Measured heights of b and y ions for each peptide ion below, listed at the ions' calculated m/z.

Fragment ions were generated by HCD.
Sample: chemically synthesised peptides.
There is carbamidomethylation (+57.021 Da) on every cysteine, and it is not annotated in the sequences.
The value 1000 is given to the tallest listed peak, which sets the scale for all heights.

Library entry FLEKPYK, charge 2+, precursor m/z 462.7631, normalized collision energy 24
147.113 (Intensität 190) "y1"
261.160 (Intensität 570) "b2"
310.176 (Intensität 30) "y2"
332.687 (Intensität 30) "y5^2"
389.229 (Intensität 320) "y6^2"
390.202 (Intensität 90) "b3"
407.229 (Intensität 400) "y3"
518.297 (Intensität 20) "b4"
535.324 (Intensität 200) "y4"
615.350 (Intensität 10) "b5"
664.366 (Intensität 1000) "y5"
777.451 (Intensität 270) "y6"
778.413 (Intensität 60) "b6"

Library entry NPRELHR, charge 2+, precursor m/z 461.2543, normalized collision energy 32
175.119 (Intensität 1000) "y1"
212.103 (Intensität 30) "b2"
312.178 (Intensität 60) "y2"
355.706 (Intensität 90) "y5^2"
368.204 (Intensität 60) "b3"
374.198 (Intensität 100) "b6^2"
404.233 (Intensität 170) "y6^2"
425.262 (Intensität 120) "y3"
497.247 (Intensität 120) "b4"
554.305 (Intensität 170) "y4"
610.331 (Intensität 160) "b5"
747.390 (Intensität 530) "b6"

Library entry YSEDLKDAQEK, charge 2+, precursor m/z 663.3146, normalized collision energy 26
147.113 (Intensität 230) "y1"
251.103 (Intensität 300) "b2"
276.155 (Intensität 190) "y2"
380.145 (Intensität 50) "b3"
404.214 (Intensität 50) "y3"
416.232 (Intensität 70) "y7^2"
473.746 (Intensität 140) "y8^2"
475.251 (Intensität 400) "y4"
495.172 (Intensität 300) "b4"
525.741 (Intensität 20) "b9^2"
538.267 (Intensität 540) "y9^2"
581.783 (Intensität 1000) "y10^2"
590.278 (Intensität 430) "y5"
608.256 (Intensität 130) "b5"
718.373 (Intensität 460) "y6"
736.351 (Intensität 50) "b6"
831.457 (Intensität 280) "y7"
851.378 (Intensität 210) "b7"
922.415 (Intensität 50) "b8"
946.484 (Intensität 260) "y8"
1050.474 (Intensität 110) "b9"
1075.527 (Intensität 190) "y9"
1162.559 (Intensität 110) "y10"
1179.516 (Intensität 130) "b10"

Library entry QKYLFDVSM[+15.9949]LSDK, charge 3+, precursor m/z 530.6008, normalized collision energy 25
147.113 (Intensität 50) "y1"
257.161 (Intensität 10) "b2"
262.140 (Intensität 60) "y2"
305.149 (Intensität 20) "y5^2"
340.692 (Intensität 30) "b5^2"
348.665 (Intensität 230) "y6^2"
349.172 (Intensität 180) "y3"
398.199 (Intensität 250) "y7^2"
420.224 (Intensität 20) "b3"
447.740 (Intensität 60) "b7^2"
455.713 (Intensität 30) "y8^2"
462.256 (Intensität 210) "y4"
491.256 (Intensität 20) "b8^2"
529.247 (Intensität 50) "y9^2"
533.308 (Intensität 40) "b4"
564.773 (Intensität 20) "b9^2"
609.291 (Intensität 230) "y5"
680.377 (Intensität 30) "b5"
696.323 (Intensität 1000) "y6"
731.368 (Intensität 50) "y12^2"
795.404 (Intensität 410) "b6"
894.472 (Intensität 30) "b7"
910.419 (Intensität 210) "y8"
1057.487 (Intensität 30) "y9"

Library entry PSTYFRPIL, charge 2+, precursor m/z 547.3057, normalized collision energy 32
132.102 (Intensität 80) "y1"
185.092 (Intensität 270) "b2"
286.140 (Intensität 70) "b3"
342.239 (Intensität 70) "y3"
376.690 (Intensität 30) "b6^2"
404.739 (Intensität 20) "y6^2"
449.203 (Intensität 20) "b4"
498.340 (Intensität 110) "y4"
645.408 (Intensität 380) "y5"
752.373 (Intensität 40) "b6"
808.472 (Intensität 410) "y6"
909.519 (Intensität 700) "y7"
962.509 (Intensität 20) "b8"
996.551 (Intensität 1000) "y8"

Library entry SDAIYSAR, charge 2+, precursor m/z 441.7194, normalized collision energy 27
175.119 (Intensität 40) "y1"
203.066 (Intensität 290) "b2"
246.156 (Intensität 20) "y2"
274.103 (Intensität 430) "b3"
305.171 (Intensität 20) "y5^2"
333.188 (Intensität 150) "y3"
387.187 (Intensität 40) "b4"
496.251 (Intensität 1000) "y4"
609.336 (Intensität 340) "y5"
680.373 (Intensität 400) "y6"
795.400 (Intensität 40) "y7"

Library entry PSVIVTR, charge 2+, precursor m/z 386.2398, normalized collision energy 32
175.119 (Intensität 260) "y1"
185.092 (Intensität 270) "b2"
276.167 (Intensität 50) "y2"
284.160 (Intensität 80) "b3"
375.235 (Intensität 210) "y3"
488.319 (Intensität 420) "y4"
587.388 (Intensität 420) "y5"
674.420 (Intensität 1000) "y6"